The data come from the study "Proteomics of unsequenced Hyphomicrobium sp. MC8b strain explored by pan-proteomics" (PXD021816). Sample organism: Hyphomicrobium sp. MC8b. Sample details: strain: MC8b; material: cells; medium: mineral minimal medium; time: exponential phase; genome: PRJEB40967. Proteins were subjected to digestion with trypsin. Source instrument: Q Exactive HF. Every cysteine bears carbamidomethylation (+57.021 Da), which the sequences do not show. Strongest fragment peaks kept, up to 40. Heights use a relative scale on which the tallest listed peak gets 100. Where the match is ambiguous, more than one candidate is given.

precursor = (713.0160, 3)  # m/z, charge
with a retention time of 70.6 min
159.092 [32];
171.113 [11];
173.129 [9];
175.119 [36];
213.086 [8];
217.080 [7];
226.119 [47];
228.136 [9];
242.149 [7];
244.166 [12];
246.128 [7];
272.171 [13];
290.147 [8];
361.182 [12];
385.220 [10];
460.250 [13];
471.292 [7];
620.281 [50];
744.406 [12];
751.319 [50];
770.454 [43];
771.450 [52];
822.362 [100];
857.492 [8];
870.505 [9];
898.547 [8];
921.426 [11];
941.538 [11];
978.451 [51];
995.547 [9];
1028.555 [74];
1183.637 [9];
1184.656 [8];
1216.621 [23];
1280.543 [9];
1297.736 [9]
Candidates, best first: {"KGLATLCIGGGMGVAMCVARD": 0.99}
Modified residues: only the fixed ones
Molecular formula: C87H153N27O27S4
Monoisotopic mass: 2136.0312 Da
Precursor error: -2.4 ppm
Explained intensity: 57%
Cleavages seen: 12 of 20
Neutral mass: 2136.026 Da
Order not fixed by the main ion series: K1-T5, L6-C7, R20-D21
Fragment assignments:
| m/z | ion |
|---|---|
| 822.36 | y7 |
| 1028.56 | b11 |
| 978.45 | y9 |
| 620.28 | y5 |
| 751.32 | y6 |
| 1216.62 | b13 |
| 460.25 | y4 |
| 744.41 | b7 |
| 361.18 | y3 |
| 921.43 | y8 |
| 171.11 | int(GL) |
| 1280.54 | y13 |
| 228.14 | int(IGG) |
| 857.49 | b8 |
| 290.15 | y2 |
| 242.15 | int(GLA) |
| 471.29 | b5 |